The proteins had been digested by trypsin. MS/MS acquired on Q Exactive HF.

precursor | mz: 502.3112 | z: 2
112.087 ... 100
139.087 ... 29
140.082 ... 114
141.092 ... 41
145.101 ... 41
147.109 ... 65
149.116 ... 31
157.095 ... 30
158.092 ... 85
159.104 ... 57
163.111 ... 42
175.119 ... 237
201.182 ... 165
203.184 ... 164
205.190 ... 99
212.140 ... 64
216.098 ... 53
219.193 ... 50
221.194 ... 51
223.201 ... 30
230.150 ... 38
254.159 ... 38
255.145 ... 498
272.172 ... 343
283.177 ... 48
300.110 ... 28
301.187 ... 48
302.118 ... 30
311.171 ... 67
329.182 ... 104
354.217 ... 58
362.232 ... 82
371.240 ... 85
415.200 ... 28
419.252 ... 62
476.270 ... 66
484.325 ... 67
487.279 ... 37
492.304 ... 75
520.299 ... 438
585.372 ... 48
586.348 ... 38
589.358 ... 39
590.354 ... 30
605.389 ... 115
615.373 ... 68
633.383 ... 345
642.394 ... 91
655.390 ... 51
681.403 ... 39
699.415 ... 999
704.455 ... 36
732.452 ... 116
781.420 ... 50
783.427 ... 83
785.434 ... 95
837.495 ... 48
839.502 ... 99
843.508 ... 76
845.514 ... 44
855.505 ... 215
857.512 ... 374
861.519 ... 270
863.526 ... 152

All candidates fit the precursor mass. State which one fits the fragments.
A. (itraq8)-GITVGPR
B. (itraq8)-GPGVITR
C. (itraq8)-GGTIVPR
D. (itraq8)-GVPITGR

C = (itraq8)-GGTIVPR.

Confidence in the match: 0.99
Fragment ions:
175.119 y1
272.172 y2
371.240 y3
484.325 y4
585.372 y5
642.394 y6
362.232 b1
419.252 b2
520.299 b3
633.383 b4
732.452 b5
158.092 y1-NH3
254.159 y2-H2O
255.145 y2-NH3
354.217 y3-NH3
615.373 b4-H2O
492.304 a3
605.389 a4
112.087 imm(R-NH3)